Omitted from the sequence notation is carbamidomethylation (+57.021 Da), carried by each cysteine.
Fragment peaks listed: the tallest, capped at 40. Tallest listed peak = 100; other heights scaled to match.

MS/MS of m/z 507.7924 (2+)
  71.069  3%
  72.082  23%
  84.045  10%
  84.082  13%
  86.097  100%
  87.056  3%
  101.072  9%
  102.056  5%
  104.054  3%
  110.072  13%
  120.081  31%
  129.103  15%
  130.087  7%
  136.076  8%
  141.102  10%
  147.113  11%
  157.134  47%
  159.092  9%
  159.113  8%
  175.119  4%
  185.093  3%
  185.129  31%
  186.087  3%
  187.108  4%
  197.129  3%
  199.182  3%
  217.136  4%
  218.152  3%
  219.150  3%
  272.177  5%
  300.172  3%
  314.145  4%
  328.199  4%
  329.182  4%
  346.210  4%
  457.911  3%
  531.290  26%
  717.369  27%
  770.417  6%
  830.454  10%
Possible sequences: {"AIIWGQQAK": 0.99}
Mods: none | Chemical formula: C47H75N13O12 | Calculated monoisotopic mass: 1013.5658 Da | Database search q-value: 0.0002
Annotated peaks: 147.113 = y1, 218.152 = y2, 346.210 = y3, 531.290 = y5, 717.369 = y6, 830.454 = y7, 185.129 = b2, 129.103 = y1-H2O, 130.087 = y1-NH3, 328.199 = y3-H2O, 329.182 = y3-NH3, 157.134 = a2, 186.087 = int(GQ), 272.177 = int(IW-CO), 300.172 = int(IW), 314.145 = int(GQQ), 84.045 = imm(Q-NH3), 84.082 = imm(K-NH3), 86.097 = imm(L/I), 101.072 = imm(Q), 159.092 = imm(W)

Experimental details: Proteolytic enzyme: trypsin. Fragmentation mode: HCD.